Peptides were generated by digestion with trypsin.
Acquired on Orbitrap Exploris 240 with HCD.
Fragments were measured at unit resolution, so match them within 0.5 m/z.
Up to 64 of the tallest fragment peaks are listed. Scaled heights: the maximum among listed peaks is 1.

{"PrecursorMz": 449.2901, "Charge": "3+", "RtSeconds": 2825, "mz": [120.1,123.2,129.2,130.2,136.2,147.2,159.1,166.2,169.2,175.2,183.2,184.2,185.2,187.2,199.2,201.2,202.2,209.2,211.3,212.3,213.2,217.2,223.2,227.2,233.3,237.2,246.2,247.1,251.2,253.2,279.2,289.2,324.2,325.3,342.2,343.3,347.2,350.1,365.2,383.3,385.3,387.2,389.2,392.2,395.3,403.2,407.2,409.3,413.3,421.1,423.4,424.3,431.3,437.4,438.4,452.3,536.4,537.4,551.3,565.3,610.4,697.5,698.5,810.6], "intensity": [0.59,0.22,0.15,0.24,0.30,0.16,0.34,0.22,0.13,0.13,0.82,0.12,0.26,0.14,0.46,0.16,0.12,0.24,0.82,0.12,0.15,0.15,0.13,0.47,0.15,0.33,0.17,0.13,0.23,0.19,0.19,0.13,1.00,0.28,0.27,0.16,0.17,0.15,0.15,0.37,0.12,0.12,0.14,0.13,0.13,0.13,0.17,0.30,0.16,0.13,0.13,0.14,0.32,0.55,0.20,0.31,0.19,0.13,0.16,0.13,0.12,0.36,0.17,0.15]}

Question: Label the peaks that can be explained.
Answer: 147.2 y1+ +K, 246.2 y2+ +V, 383.3 y3+ +H, 610.4 y5+ +NI, 697.5 y6+ +S, 810.6 y7+ +L, 211.3 b2+ +PL, 324.2 b3+ +L, 437.4 b4+ +L, 536.4 b5+ +V, 183.2 a2+, 438.4 b4+ isotope, 698.5 y6+ isotope

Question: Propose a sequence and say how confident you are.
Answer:
#1 PLLLVLSNIHVK (0.99)

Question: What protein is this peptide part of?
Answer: Hexamerin 70b (Hex70b, Q6J4Q1), residues 656 to 667.

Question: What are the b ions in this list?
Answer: b2, b3, b4 and b5.

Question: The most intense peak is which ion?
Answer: You are looking at b3+ at m/z 324.2, which corresponds to the first 3 residues (PLL), charge 1+.